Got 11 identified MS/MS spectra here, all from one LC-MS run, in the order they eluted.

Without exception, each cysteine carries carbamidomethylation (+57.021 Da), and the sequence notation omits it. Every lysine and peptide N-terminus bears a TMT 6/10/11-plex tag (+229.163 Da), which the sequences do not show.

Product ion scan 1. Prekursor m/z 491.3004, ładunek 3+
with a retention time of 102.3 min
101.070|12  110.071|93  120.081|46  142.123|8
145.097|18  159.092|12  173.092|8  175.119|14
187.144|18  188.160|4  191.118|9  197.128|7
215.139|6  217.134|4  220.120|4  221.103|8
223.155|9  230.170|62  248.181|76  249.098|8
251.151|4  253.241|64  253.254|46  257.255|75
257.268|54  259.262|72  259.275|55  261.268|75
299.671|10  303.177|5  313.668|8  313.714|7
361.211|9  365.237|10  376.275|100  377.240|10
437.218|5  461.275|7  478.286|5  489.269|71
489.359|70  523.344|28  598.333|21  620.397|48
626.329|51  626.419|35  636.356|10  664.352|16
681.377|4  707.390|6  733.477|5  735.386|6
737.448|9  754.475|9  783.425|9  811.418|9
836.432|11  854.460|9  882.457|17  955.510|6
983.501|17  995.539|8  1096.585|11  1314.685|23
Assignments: Imm-Q = 101.070; Imm-H = 110.071; Imm-F = 120.081; cleaved tag = 230.170; b3++ = 313.668; b1 = 361.211; y1 = 376.275; a2 = 461.275; b2 = 489.269; y2 = 523.344; a3 = 598.333; y3 = 620.397; b3 = 626.329; y4 = 733.477
Leading candidate: MQHILPFK, probability 99%
Error: +0.5 ppm | Explained intensity: 36% | Bond coverage: 7 of 7 | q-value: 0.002 | Residues whose order the peaks leave open: none

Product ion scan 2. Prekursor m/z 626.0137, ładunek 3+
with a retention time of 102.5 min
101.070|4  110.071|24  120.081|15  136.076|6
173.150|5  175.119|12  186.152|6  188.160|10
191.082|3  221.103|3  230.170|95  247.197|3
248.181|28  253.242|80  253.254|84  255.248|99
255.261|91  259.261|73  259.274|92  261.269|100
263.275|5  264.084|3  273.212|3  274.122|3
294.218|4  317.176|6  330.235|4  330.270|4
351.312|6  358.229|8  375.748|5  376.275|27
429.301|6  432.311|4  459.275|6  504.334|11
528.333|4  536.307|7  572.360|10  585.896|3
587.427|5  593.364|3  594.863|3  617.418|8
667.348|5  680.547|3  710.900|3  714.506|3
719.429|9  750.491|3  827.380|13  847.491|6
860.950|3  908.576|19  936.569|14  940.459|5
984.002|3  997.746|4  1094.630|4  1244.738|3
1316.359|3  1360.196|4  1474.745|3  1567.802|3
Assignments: Imm-Y = 136.076; cleaved tag = 230.170; b1++ = 294.218; b2++ = 375.748; y1 = 376.275; y2 = 536.307; b1 = 587.427; y3 = 667.348; b2 = 750.491; y4 = 827.380; a3 = 908.576; b3 = 936.569; y5 = 940.459
Leading candidate: KYWLCMCK, probability 90%
Error: +0.8 ppm | Explained intensity: 19% | Bond coverage: 7 of 7 | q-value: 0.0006 | Species: Mytilus galloprovincialis | Residues whose order the peaks leave open: none

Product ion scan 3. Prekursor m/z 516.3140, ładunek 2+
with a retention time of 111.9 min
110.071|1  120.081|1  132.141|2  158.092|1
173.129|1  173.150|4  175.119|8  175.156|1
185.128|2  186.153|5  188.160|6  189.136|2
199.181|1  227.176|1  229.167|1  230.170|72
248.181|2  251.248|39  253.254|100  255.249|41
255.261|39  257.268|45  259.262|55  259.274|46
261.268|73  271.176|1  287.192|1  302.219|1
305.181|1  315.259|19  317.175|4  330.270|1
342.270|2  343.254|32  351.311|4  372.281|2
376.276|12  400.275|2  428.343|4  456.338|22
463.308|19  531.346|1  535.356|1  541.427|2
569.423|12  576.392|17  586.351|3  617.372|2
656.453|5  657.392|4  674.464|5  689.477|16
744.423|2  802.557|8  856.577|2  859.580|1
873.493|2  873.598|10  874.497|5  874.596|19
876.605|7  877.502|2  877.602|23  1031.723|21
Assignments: y1-NH3 = 158.092; y1 = 175.119; cleaved tag = 230.170; y2-NH3 = 271.176; b1 = 287.192; a2 = 372.281; b2 = 400.275; b3 = 586.351; b4 = 657.392; b5 = 744.423
Leading candidate: GLWASIR, probability 90%
Error: +0.8 ppm | Explained intensity: 11% | Bond coverage: 6 of 6 | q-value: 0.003 | Species: Mytilus galloprovincialis | Residues whose order the peaks leave open: none

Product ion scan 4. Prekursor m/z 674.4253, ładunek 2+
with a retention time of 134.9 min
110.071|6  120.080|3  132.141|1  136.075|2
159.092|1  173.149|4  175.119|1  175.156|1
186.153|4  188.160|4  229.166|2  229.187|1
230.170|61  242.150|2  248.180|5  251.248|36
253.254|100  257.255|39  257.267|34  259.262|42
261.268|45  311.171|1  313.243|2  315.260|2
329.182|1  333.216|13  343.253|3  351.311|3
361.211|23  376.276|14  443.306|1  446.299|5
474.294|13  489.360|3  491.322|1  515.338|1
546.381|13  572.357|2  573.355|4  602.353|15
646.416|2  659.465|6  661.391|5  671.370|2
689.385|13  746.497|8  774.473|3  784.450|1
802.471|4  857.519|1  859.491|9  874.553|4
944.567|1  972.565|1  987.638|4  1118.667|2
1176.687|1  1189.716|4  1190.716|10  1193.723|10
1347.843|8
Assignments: cleaved tag = 230.170; internal-LQS-H2O = 311.171; internal-LQS = 329.182; a1 = 333.216; b1 = 361.211; y1 = 376.276; a2 = 446.299; b2 = 474.294; y2 = 489.360; y3 = 546.381; b3 = 602.353; y4 = 659.465; a4 = 661.391; b4-H2O = 671.370; b4 = 689.385; y5 = 746.497; a5 = 774.473; b5 = 802.471; b6 = 859.491; y6 = 874.553; y7 = 987.638; precursor = 1347.843
Leading candidate: MLQSLGLK, probability 99%
Error: -0.1 ppm | Explained intensity: 37% | Bond coverage: 7 of 7 | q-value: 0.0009 | Residues whose order the peaks leave open: none

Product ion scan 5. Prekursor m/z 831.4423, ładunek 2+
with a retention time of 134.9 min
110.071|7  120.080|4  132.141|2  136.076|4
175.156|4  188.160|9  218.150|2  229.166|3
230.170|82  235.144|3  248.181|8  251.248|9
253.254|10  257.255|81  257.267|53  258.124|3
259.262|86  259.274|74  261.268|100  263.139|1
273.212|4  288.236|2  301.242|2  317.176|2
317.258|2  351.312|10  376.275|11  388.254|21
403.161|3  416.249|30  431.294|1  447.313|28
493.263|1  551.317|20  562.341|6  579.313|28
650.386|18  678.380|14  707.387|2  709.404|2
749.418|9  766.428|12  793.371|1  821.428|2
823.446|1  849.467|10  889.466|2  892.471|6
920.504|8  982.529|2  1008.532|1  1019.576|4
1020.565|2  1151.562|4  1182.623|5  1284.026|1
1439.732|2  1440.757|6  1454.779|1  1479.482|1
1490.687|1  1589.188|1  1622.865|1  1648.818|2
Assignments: Imm-F = 120.080; Imm-Y = 136.076; cleaved tag = 230.170; y1 = 376.275; a1 = 388.254; b1 = 416.249; y2 = 447.313; a2 = 551.317; y3 = 562.341; b2 = 579.313; a3 = 650.386; b3 = 678.380; y4 = 709.404; b4 = 749.418; y5 = 766.428; y6-CH4SO = 849.467; y7-CH4SO = 920.504; y8-CH4SO = 1019.576
Leading candidate: WYVAM[Oxidation]GFDAK, probability 99%
Error: +0.7 ppm | Explained intensity: 37% | Bond coverage: 9 of 9 | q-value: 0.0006 | Species: Mytilus galloprovincialis | Residues whose order the peaks leave open: none

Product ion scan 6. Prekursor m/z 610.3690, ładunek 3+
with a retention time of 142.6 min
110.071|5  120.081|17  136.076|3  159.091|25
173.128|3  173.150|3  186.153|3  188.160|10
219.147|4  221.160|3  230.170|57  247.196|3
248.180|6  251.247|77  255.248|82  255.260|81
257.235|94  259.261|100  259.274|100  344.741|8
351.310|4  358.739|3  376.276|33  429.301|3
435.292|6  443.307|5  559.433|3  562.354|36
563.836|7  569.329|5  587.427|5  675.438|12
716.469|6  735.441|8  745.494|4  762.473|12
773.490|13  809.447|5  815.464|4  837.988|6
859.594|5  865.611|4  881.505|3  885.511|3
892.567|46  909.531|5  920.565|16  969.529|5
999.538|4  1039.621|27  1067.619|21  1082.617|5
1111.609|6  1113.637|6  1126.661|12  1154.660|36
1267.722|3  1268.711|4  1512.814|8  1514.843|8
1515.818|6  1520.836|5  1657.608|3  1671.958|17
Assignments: Imm-F = 120.081; Imm-W = 159.091; cleaved tag = 230.170; b2++ = 358.739; y1 = 376.276; a1 = 559.433; y2 = 562.354; b1 = 587.427; y3 = 675.438; b2 = 716.469; a3 = 745.494; y4 = 762.473; b3 = 773.490; a4 = 892.567; y5 = 909.531; b4 = 920.565; b5 = 1067.619; y7 = 1113.637; a6 = 1126.661; b6 = 1154.660
Leading candidate: KEGFFSLWK, probability 99%
Error: -0.2 ppm | Explained intensity: 33% | Bond coverage: 8 of 8 | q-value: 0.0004 | Species: Mytilus galloprovincialis | Residues whose order the peaks leave open: none

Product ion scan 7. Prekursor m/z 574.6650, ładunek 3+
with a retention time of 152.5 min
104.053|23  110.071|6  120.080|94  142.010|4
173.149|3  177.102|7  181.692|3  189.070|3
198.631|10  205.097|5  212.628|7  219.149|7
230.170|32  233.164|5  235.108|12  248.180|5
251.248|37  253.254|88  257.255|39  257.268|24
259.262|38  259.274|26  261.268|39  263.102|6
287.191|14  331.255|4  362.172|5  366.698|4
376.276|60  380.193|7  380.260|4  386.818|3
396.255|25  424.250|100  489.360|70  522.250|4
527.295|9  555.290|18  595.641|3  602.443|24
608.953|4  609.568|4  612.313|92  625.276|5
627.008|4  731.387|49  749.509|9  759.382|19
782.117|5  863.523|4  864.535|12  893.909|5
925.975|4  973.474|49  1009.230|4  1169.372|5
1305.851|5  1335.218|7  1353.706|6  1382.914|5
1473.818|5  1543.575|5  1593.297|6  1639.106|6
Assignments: Imm-M = 104.053; Imm-H = 110.071; Imm-F = 120.080; internal-GF-CO = 177.102; internal-MG = 189.070; internal-GF = 205.097; b2++ = 212.628; cleaved tag = 230.170; internal-DF-CO = 235.108; internal-DF = 263.102; b1 = 287.191; internal-FVD = 362.172; y1 = 376.276; b5++ = 380.193; a2 = 396.255; b2 = 424.250; y2 = 489.360; a3 = 527.295; b3 = 555.290; y3 = 602.443; b4 = 612.313; a5 = 731.387; y4 = 749.509; b5 = 759.382; y5 = 864.535; b7 = 973.474
Leading candidate: GHMGFVDFLLK, probability 99%
Error: -0.5 ppm | Explained intensity: 63% | Bond coverage: 10 of 10 | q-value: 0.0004 | Species: Mytilus galloprovincialis | Residues whose order the peaks leave open: none

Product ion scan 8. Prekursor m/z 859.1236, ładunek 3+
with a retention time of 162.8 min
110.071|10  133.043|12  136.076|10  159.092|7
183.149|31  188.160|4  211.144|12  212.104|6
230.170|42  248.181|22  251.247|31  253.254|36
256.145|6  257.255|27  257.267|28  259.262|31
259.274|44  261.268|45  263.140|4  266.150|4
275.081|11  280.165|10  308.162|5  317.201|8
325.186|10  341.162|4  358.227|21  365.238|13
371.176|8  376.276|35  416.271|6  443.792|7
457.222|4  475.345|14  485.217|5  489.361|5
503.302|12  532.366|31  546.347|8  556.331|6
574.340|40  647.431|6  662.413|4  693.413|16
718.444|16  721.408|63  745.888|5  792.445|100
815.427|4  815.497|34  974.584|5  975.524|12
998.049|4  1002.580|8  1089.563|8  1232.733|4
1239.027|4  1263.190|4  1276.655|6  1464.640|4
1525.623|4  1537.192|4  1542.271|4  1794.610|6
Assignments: Imm-C(cam) = 133.043; Imm-W = 159.092; internal-PI-CO = 183.149; internal-PI = 211.144; internal-NP = 212.104; cleaved tag = 230.170; internal-CN = 275.081; b1 = 317.201; internal-NPI = 325.186; internal-PWG = 341.162; internal-PIC = 371.176; y1 = 376.276; b2 = 416.271; y2 = 475.345; internal-PICN = 485.217; b3 = 503.302; y3 = 532.366; a4 = 546.347; b4-H2O = 556.331; b4 = 574.340; a5 = 693.413; y4 = 718.444; b5 = 721.408; b6 = 792.445; y5 = 815.497; a8 = 974.584; y6 = 975.524; b8 = 1002.580; y7 = 1089.563; b10 = 1276.655
Leading candidate: SVSAFAPICNPINCPWGVK, probability 99%
Error: -0.1 ppm | Explained intensity: 58% | Bond coverage: 15 of 18 | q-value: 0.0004 | Species: Mytilus galloprovincialis | Residues whose order the peaks leave open: P7-I8, C9-N10, P11-I12

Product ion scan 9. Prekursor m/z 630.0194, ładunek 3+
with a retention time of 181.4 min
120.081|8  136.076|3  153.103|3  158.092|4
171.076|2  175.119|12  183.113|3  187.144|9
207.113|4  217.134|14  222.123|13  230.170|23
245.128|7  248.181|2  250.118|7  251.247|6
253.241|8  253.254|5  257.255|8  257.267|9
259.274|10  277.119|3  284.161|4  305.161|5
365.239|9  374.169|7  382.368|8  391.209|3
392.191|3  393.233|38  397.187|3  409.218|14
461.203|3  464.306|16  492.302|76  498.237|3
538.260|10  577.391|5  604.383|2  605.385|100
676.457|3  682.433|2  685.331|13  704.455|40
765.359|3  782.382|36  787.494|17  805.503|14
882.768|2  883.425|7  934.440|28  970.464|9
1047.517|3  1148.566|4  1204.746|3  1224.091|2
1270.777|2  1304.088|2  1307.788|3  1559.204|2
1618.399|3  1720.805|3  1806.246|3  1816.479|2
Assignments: Imm-F = 120.081; Imm-Y = 136.076; y1-NH3 = 158.092; y1 = 175.119; internal-PF-CO = 217.134; cleaved tag = 230.170; internal-PF = 245.128; internal-FE = 277.119; y2-NH3 = 305.161; a1 = 365.239; internal-PFE = 374.169; y3-H2O = 391.209; y3-NH3 = 392.191; b1 = 393.233; y3 = 409.218; internal-PFES = 461.203; a2 = 464.306; b2 = 492.302; y4 = 538.260; a3 = 577.391; b3 = 605.385; a4 = 676.457; y5 = 685.331; b4 = 704.455; y6-NH3 = 765.359; y6 = 782.382; b5-H2O = 787.494; b5 = 805.503; y7 = 883.425; y8 = 970.464
Leading candidate: YVLVTLSTPFESFR, probability 99%
Error: +1.0 ppm | Explained intensity: 75% | Bond coverage: 12 of 13 | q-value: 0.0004 | Residues whose order the peaks leave open: S12-F13

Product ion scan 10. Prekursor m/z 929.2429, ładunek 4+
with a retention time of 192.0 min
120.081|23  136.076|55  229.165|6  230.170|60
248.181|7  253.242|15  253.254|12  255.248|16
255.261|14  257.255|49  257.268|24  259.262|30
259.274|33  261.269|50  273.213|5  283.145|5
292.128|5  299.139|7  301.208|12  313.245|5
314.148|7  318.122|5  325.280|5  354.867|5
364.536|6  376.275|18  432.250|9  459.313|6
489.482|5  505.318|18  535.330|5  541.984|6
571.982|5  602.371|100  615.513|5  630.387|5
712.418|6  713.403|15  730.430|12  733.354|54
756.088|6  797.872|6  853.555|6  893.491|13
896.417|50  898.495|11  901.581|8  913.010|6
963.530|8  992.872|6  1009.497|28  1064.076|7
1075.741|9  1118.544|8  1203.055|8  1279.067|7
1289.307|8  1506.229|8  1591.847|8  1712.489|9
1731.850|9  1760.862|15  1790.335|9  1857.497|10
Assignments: Imm-F = 120.081; Imm-Y = 136.076; cleaved tag = 230.170; a1 = 273.213; internal-YQ = 292.128; b1 = 301.208; y1 = 376.275; b2 = 432.250; internal-TK = 459.313; y2 = 505.318; y3 = 602.371; y4-H2O = 712.418; y4-NH3 = 713.403; y4 = 730.430; b4 = 733.354; y5 = 893.491; b5 = 896.417; b6 = 1009.497
Leading candidate: AMWDYIVLDTKPSFVTGQFYYQPEK, probability 90%
Error: -0.9 ppm | Explained intensity: 49% | Bond coverage: 10 of 24 | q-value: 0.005 | Species: Mytilus galloprovincialis | Residues whose order the peaks leave open: W3-D4, V7-Y20

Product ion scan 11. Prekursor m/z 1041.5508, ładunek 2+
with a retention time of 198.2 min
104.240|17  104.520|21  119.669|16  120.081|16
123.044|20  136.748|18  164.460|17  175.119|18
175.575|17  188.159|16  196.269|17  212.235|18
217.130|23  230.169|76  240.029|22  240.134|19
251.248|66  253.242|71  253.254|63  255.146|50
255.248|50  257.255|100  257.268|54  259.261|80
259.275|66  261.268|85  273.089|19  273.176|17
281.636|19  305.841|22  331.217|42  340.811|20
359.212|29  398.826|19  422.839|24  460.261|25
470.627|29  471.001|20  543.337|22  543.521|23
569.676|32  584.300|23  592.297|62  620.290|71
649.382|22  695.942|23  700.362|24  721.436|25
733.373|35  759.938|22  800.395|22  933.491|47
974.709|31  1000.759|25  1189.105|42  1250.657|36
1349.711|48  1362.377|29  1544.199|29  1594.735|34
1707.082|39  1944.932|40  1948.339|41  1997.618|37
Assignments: Imm-F = 120.081; y1 = 175.119; cleaved tag = 230.169; y2-NH3 = 255.146; a1 = 331.217; b1 = 359.212; b2 = 460.261; a3 = 592.297; b3 = 620.290; b4 = 733.373; b6 = 933.491; y11 = 1250.657; y12 = 1349.711
Leading candidate: ETCLVTFLLSGISCPR, probability 90%
Error: +0.9 ppm | Explained intensity: 25% | Bond coverage: 7 of 15 | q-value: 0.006 | Species: Mytilus galloprovincialis | Residues whose order the peaks leave open: F7-P15

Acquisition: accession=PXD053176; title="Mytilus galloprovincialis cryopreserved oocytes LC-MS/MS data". Source species: Mytilus galloprovincialis. Protein extraction, acetone precipitation, TCEP reduction, iodoacetamide alkylation, trypsin digestion, TMT10plex labelling, multiplexing and pre-fractionation into 8 fractions; LC-ESI-MS/MS on an LTQ Orbitrap Elite. Experimental condition: material: oocytes; multiplexed conditions: seawater control, DMSO 1.5 M, ethylene glycol 1.5 M, each cryoprotectant with flash freezing or monitored slow freezing; fraction: 8. Digestion was done with trypsin. Spectra were acquired on LTQ Orbitrap Elite.